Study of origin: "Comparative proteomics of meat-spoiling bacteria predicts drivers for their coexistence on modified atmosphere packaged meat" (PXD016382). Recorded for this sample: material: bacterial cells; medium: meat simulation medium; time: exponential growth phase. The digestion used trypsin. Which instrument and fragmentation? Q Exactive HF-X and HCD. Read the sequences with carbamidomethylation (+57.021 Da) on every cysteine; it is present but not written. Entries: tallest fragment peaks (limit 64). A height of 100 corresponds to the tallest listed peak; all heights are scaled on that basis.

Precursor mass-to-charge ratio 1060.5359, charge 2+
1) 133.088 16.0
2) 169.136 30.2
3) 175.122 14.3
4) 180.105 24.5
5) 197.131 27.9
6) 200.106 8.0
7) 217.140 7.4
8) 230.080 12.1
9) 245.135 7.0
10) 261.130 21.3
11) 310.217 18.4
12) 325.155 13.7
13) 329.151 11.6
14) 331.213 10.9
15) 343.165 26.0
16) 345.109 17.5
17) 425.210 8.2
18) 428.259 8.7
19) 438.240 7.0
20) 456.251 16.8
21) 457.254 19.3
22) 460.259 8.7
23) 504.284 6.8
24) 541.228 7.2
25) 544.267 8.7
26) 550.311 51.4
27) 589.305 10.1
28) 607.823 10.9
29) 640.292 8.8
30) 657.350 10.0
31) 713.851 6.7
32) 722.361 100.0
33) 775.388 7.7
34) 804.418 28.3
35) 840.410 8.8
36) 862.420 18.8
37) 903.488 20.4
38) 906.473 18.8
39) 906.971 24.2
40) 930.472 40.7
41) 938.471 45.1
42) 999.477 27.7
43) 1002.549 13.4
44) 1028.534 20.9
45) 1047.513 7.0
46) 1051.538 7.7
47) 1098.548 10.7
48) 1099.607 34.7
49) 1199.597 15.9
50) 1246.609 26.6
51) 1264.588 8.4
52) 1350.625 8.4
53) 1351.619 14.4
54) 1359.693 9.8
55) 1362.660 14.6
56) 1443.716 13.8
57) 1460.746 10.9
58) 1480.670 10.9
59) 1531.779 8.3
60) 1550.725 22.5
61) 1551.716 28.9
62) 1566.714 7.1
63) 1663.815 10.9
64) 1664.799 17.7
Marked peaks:
y1: 175.12
b2-CH4SO: 197.13
b2: 261.13
int PVL: 310.22
y3: 331.21
b4: 457.25
y4: 460.26
y5: 589.31
y6: 775.39
y7: 862.42
y16++: 930.47
y8: 999.48
p-CH4SO++: 1028.53
p-H2O++: 1051.54
y9: 1098.55
y10: 1199.60
y11: 1362.66
b13: 1531.78
y13: 1550.73
y13 iso1: 1551.72
y14: 1663.82
Possible peptides:
#1 LM[+15.9949]PVLGMYTVHSWEEGVR | very high, 98%
Modifications: oxidation on M2
Mass error: +16.1 ppm
Bond coverage: 13 of 17
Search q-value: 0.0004
Protein match: Acetaldehyde dehydrogenase (BTBSAS_20015, A0A1D2LUF8)
Protein positions: 340-357
Taxon: Brochothrix thermosphacta
Probable second peptide in the scan: EVNILAESSEADEDIELSR/2 at m/z 1060.01, with b3 343.17, b4 456.25, y4 504.28, y9 1047.51, y12 1350.63